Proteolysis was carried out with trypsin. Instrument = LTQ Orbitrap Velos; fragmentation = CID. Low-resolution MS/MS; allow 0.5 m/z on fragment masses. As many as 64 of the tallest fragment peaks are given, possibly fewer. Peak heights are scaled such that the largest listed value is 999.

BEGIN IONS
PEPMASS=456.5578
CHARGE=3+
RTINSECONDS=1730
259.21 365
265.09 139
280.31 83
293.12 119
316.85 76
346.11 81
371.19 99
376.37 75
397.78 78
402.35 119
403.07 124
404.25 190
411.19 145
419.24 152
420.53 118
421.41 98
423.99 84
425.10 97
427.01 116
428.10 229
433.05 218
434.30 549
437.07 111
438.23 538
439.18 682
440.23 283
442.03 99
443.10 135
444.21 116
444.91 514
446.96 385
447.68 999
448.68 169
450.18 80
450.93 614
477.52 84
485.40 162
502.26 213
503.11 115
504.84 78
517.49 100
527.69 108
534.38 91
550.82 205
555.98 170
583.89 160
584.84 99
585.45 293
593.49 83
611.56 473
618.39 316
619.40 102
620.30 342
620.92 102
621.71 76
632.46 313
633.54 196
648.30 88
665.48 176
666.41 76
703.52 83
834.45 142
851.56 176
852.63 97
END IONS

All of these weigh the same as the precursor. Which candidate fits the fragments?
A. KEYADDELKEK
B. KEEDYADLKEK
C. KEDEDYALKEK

It's B: KEEDYADLKEK. Number of matched b and y ions: 9 for A, 12 for B and 9 for C.

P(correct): 99%
Fragment matches: 259.21 = y4²⁺ or y2-NH3; 316.85 = y5²⁺; 404.25 = y3; 450.93 = precursor-H2O³⁺; 502.26 = b4; 517.49 = y4; 555.98 = y9²⁺; 611.56 = b10²⁺; 620.30 = y10²⁺; 632.46 = y5; 665.48 = b5; 666.41 = b5 isotope; 703.52 = y6; 851.56 = b7; 852.63 = b7 isotope